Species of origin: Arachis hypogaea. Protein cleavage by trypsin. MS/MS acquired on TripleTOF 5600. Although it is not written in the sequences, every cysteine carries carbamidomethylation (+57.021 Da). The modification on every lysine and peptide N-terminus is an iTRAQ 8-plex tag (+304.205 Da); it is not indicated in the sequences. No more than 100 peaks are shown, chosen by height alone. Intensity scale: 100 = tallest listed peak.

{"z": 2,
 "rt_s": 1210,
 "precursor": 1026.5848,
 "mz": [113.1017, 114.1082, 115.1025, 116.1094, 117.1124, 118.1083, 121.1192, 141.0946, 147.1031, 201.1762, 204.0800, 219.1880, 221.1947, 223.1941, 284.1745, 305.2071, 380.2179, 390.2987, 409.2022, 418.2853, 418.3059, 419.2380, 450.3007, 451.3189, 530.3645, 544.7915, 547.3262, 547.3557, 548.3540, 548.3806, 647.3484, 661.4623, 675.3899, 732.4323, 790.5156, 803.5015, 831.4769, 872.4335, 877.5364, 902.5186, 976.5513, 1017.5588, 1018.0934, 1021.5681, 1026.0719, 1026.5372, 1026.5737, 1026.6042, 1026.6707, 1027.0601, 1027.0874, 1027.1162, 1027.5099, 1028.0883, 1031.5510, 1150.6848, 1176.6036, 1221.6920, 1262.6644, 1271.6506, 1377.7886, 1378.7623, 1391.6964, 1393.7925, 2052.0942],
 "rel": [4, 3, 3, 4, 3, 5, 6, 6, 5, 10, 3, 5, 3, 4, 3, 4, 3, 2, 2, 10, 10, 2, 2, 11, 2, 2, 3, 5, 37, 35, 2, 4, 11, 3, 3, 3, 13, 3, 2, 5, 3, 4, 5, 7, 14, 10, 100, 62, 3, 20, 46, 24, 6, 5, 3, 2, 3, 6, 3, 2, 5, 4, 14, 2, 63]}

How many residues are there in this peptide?
The peptide is 14 residues long.

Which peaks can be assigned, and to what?
451.3189 y(1) +K; 548.3806 y(2) +P; 661.4623 y(3) +I; 877.5364 y(5) +SE; 1021.5681 y(7) +GS; 675.3899 b(3) +IEQ; 732.4323 b(4) +G; 831.4769 b(5) +V; 902.5186 b(6) +A; 1031.5510 b(7) +E; 1262.6644 b(10) +GSS; 1391.6964 b(11) +E; 530.3645 y(2)-H2O; 390.2987 a(1); 1017.5588 p-H2O++; 1026.5737 p++; 113.1017 reporter; 114.1082 reporter; 115.1025 reporter; 116.1094 reporter; 117.1124 reporter; 118.1083 reporter; 121.1192 reporter

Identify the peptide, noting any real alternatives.
1. IEQGVAEGSSEIPK - high, 99%